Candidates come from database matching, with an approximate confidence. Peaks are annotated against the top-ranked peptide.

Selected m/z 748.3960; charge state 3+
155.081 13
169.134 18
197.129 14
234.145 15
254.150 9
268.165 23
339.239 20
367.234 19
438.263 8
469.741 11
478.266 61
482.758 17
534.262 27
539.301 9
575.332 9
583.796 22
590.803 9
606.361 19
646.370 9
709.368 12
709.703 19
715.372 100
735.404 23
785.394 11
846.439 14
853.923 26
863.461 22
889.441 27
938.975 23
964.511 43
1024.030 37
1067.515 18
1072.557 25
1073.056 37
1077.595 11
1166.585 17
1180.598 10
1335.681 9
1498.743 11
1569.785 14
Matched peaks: 234.15 -> y2 +SK, 478.27 -> y4 +PF, 606.36 -> y5 +K, 735.40 -> y6 +E, 863.46 -> y7 +Q, 964.51 -> y8 +T, 482.76 -> y8 2+, 1077.60 -> y9 +L, 539.30 -> y9 2+, 1335.68 -> y11 +EE, 1498.74 -> y12 +Y, 1569.79 -> y13 +A, 785.39 -> y13 2+, 853.92 -> y14 2+ +H, 889.44 -> y15 2+ +A, 938.98 -> y16 2+ +V, 1024.03 -> y18 2+ +GL, 1072.56 -> y19 2+ +P, 715.37 -> y19 3+, 197.13 -> b2 +VP, 254.15 -> b3 +G, 367.23 -> b4 +L, 1166.59 -> b11, 583.80 -> b11 2+, 846.44 -> y7-NH3, 169.13 -> a2, 339.24 -> a4, 155.08 -> int PG, 268.17 -> int PGL, 575.33 -> int PGLVAH, 1073.06 -> y19 2+ isotope
Proposed peptide: VPGLVAHAYEELTQEKPFSK, 99%
Chemical formula: C103H159N25O31 | Monoisotopic mass: 2242.1634 Da | Precursor mass error: +1.2 ppm | Share of listed intensity explained: 85% | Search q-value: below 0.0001 | Protein's organism: Aquifex aeolicus | Observed mass: 2242.166 Da | Order not fixed by the main ion series: P17-F18, S19-K20

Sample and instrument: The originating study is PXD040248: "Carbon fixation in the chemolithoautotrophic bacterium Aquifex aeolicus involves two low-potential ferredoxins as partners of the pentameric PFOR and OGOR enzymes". Species: Aquifex aeolicus. Sample conditions: strain: VF5; material: cells; medium: SME mineral medium with H2/CO2 and thiosulfate; time: late exponential phase; extract: soluble fraction. Proteins were digested with trypsin. Spectra were recorded on Q Exactive using HCD fragmentation.